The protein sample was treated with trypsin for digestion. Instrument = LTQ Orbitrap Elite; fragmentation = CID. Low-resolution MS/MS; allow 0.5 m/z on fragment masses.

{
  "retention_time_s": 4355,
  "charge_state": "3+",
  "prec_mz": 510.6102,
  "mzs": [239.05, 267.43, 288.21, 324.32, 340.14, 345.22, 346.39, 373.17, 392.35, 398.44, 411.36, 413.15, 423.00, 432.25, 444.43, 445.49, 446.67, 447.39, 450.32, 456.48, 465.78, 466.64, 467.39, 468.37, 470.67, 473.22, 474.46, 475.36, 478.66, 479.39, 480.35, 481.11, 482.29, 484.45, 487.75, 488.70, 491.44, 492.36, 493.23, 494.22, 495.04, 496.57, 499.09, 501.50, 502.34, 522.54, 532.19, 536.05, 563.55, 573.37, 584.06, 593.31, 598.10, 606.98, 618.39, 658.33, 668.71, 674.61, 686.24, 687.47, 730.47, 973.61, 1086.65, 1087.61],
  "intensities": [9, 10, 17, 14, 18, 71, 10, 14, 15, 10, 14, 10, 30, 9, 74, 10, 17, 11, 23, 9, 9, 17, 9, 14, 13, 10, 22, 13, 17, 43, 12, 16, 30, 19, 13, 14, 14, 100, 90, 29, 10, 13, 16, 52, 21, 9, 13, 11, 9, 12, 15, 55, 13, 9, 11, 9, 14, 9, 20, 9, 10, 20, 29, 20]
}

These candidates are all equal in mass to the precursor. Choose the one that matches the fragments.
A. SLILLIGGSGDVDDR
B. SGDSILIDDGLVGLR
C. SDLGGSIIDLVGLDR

Best fit: B
b and y ions matched to peaks: 0 for A, 10 for B and 2 for C.

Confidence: 99%
Annotation: y2 = 288.21, y3 = 345.22, y8^2 = 423.00, y4 = 444.43, y4 M+1 = 445.49, y9^2 = 479.39, y10^2 = 536.05, b6 = 573.37, b12^2 = 593.31, b10 = 973.61, b11 = 1086.65, b11 M+1 = 1087.61